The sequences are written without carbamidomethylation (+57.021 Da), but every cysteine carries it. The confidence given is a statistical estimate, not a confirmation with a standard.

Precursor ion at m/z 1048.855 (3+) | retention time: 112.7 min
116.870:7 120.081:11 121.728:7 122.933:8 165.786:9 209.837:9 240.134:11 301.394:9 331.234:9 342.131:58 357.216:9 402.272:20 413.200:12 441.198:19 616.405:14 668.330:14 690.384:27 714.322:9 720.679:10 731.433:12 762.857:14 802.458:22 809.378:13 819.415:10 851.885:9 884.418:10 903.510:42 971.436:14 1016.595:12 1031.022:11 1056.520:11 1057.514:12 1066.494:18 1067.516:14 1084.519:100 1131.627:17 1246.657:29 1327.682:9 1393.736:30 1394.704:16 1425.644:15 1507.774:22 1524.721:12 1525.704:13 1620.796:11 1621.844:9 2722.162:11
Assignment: KEPVGEDESIPEDVLNFDDLTADTLAALK, 99%
Chemical formula: C137H218N32O52
Theoretical neutral mass: 3143.5398 Da
Matched intensity: 71%
Cleavages seen: 15 of 28
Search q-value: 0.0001
Protein match: Serine--tRNA ligase, cytoplasmic (Sars1, Q6P799)
Protein positions: 71-99
Observed mass: 3143.543 Da
Matched peaks: 1084.52 [b(10)], 342.13 [int(PED)], 903.51 [y(9)], 1393.74 [y(13)], 1246.66 [y(12)], 802.46 [y(8)], 1507.77 [y(14)], 402.27 [y(4)], 441.20 [int(PEDV)], 1066.49 [b(10)-H2O], 1131.63 [y(11)], 1425.64 [b(13)], 762.86 [b(14)++], 616.41 [y(6)], 668.33 [int(PEDVLN)], 971.44 [b(9)], 1016.60 [y(10)], 1057.51 [a(10) iso1], 731.43 [y(7)], 1524.72 [b(14)], 1056.52 [a(10)], 240.13 [b(2)-H2O], 1031.02 [y(19)++], 120.08 [imm. F], 357.22 [y(7)-H2O++], 331.23 [y(3)]

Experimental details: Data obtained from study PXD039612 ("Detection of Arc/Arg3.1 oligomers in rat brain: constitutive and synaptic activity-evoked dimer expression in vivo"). Organism of origin: Rattus norvegicus. The protease here was trypsin. Fragment spectra were generated by HCD and measured on Orbitrap Exploris 480.